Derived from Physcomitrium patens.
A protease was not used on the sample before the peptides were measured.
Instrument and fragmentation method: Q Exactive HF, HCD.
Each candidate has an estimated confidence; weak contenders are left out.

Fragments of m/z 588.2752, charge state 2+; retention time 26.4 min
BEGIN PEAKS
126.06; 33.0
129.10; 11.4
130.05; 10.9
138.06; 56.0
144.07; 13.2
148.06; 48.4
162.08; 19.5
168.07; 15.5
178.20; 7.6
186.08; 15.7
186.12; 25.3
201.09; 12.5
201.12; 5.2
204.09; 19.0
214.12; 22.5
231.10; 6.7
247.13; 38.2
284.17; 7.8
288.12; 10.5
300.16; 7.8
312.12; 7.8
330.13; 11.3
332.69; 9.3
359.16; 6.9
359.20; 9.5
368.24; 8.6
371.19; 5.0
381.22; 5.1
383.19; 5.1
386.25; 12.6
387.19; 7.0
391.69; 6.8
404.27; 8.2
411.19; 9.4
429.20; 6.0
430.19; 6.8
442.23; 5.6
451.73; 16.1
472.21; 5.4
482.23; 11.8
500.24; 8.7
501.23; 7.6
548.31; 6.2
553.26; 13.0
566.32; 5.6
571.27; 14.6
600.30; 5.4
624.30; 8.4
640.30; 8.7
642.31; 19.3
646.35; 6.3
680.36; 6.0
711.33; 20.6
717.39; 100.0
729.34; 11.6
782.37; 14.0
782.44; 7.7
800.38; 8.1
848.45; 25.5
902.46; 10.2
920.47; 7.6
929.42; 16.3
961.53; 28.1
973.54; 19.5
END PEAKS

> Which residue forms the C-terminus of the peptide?
Glutamate, written E.

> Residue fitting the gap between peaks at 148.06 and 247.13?
The spacing comes out at 99.07. That corresponds to valine (V), residue mass 99.07.

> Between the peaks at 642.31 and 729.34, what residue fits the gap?
gap=87.03; residue=serine (S); residue mass=87.03

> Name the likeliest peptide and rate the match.
  EAEVAAASAEVE - 0.99

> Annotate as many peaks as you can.
148.06 (y1) | 247.13 (y2) | 201.09 (b2) | 330.13 (b3) | 429.20 (b4) | 500.24 (b5) | 571.27 (b6) | 642.31 (b7) | 729.34 (b8) | 800.38 (b9) | 929.42 (b10) | 130.05 (y1-H2O) | 312.12 (b3-H2O) | 411.19 (b4-H2O) | 482.23 (b5-H2O) | 553.26 (b6-H2O) | 624.30 (b7-H2O) | 711.33 (b8-H2O) | 782.37 (b9-H2O) | 214.12 (int AAA) | 288.12 (int SAE) | 300.16 (int AEV) | 359.16 (int ASAE) | 371.19 (int AEVA) | 387.19 (int SAEV)

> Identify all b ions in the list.
b2, b3, b4, b5, b6, b7, b8, b9 and b10.

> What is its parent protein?
Uncharacterized protein (PHYPA_025712, A0A2K1IQN4), residues 810 to 821; it is shared, with other genes numbering 6.

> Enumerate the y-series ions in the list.
y1 and y2.

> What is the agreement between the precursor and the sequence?
Error in ppm: +0.4 (calculated m/z 588.2750).